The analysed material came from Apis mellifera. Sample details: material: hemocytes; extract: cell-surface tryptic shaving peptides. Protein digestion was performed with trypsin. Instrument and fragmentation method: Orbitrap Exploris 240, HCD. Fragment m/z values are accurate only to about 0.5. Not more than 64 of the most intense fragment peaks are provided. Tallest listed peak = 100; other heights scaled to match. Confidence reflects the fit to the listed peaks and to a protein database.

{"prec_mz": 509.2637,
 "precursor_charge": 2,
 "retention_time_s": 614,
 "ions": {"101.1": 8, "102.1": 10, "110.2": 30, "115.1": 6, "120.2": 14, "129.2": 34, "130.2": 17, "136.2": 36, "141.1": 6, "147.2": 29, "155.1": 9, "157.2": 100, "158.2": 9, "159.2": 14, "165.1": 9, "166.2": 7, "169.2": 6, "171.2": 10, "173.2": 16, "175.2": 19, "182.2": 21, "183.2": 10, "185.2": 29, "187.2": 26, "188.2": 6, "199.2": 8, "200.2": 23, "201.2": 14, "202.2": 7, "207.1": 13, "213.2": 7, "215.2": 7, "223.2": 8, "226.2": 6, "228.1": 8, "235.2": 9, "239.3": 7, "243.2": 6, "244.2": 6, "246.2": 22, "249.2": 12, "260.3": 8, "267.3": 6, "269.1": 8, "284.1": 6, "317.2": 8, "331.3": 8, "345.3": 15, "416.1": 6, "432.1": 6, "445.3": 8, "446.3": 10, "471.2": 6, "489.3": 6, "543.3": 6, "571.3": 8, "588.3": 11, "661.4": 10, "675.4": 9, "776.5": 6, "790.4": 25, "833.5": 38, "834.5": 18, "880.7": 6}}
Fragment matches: y1-H2O (129.2); y1 (147.2); a2 (157.2); b2 (185.2); y2-H2O (228.1); y2 (246.2); y6++ (331.3); y3 (345.3); b5 (471.2); y6 (661.4); y7 (776.5); y8 (833.5); y8 isotope (834.5)
First choice: ALGDNSDVVK
Confidence: 99%
Modified residues: none
Intensity explained: 37%
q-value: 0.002
Neutral mass: 1016.513 Da
Specificity: one end was not made by the enzyme